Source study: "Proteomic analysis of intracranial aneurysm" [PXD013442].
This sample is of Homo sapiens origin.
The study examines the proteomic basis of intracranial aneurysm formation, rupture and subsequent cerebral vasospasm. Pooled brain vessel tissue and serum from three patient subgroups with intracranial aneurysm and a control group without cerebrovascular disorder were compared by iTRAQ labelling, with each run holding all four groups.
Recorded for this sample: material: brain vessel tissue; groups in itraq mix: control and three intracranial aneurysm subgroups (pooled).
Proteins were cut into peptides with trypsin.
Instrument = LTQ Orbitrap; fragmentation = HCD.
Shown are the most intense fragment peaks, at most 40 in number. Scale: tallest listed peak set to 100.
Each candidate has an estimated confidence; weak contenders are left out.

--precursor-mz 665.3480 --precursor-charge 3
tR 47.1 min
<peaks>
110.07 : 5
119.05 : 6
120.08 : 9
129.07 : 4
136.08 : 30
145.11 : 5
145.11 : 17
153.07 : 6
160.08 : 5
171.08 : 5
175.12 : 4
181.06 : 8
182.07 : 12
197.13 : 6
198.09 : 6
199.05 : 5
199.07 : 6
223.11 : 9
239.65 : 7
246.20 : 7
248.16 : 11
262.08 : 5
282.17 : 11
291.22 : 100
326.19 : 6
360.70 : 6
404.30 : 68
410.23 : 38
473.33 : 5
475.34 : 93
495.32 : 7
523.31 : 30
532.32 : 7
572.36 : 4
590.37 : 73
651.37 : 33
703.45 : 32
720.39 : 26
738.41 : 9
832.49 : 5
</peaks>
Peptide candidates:
1. (+144.10)-HQIQSYTC(+57.02)EIDALK(+144.10), probability 0.99
Formula: C81[13C]6H140N22[15N]2O27S
Precursor error: +2.0 ppm
Share of listed intensity explained: 79%
Backbone bonds with an ion: 11 of 13
Protein: Desmin (DES, P17661)
Protein's organism: Homo sapiens
Assignments: imm. H = 110.07, imm. Y = 136.08, b1 = 282.17, y1 = 291.22, b4^2 = 326.19, b5-H2O^2 = 360.70, y2 = 404.30, b2 = 410.23, y3 = 475.34, a3 = 495.32, b3 = 523.31, y4-H2O = 572.36, y4 = 590.37, b4 = 651.37, y5 = 703.45, b5-H2O = 720.39, b5 = 738.41, y6 = 832.49